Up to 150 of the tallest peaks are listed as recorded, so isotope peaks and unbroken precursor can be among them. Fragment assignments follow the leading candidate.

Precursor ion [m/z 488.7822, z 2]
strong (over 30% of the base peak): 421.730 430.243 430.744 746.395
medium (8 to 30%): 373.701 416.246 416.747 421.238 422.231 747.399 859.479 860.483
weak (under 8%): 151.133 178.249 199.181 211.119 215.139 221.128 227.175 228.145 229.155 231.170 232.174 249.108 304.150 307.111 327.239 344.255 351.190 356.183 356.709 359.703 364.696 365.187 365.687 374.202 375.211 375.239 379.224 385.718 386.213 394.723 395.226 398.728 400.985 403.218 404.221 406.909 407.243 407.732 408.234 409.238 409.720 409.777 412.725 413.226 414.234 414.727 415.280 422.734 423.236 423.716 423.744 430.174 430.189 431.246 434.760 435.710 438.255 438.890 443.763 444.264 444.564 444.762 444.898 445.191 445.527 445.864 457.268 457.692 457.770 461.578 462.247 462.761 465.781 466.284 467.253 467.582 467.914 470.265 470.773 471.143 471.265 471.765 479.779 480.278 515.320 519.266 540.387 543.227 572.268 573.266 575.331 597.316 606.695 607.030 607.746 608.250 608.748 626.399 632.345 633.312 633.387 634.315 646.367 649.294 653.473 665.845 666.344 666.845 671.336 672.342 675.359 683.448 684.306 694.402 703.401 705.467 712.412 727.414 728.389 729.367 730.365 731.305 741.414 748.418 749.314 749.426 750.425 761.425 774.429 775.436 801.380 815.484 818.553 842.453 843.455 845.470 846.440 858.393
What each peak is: 199.181 is internal LL-CO, 211.119 is b2-NH3, 227.175 is internal LL, 228.145 is b2, 231.170 is y2, 232.174 is y2 iso1, 344.255 is y3, 364.696 is b7-H2O++, 365.187 is b7-NH3++, 365.687 is b7-NH3++ iso1, 373.701 is b7++, 374.202 is b7++ iso1, 375.211 is b3, 421.238 is b8-H2O++, 421.730 is b8-NH3++, 422.231 is b8-NH3++ iso1, 422.734 is b8-NH3++ iso2, 430.243 is b8++, 430.744 is b8++ iso1, 431.246 is b8++ iso2, 462.247 is b4, 479.779 is p-H2O++, 515.320 is y5, 519.266 is b5, 633.312 is b6, 634.315 is b6 iso1, 728.389 is b7-H2O, 729.367 is b7-NH3, 730.365 is b7-NH3 iso1, 746.395 is b7, 747.399 is b7 iso1, 749.426 is y7, 750.425 is y7 iso1, 842.453 is b8-NH3, 843.455 is b8-NH3 iso1, 859.479 is b8, 860.483 is b8 iso1
Peptide candidates:
* ARFSGNLLV [99%]
Modifications: none
Formula: C44H73N13O12
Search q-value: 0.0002
Source protein: Protein transport protein Sec61 subunit alpha isoform 1 (SEC61A1, P61619)
Protein positions: 310-318
Species: Homo sapiens
Neutral mass: 975.550 Da
Looks chimeric with: NLQSEVEGV, charge 2, m/z 487.74; its peaks: 304.150 is y3, 403.218 is y4, 572.268 is b5, 671.336 is b6

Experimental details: Sample source (organism): Homo sapiens. The sample: material: CD34-enriched hematopoietic progenitor cells from mobilized blood; clinical group: benign (no hematological malignancy); extract: HLA class I peptides (W6/32 immunoaffinity); method: nano-LC-MS/MS, Orbitrap Fusion Lumos, CID, positive. No enzymatic digestion preceded the measurement of these peptides. Fragmentation = CID.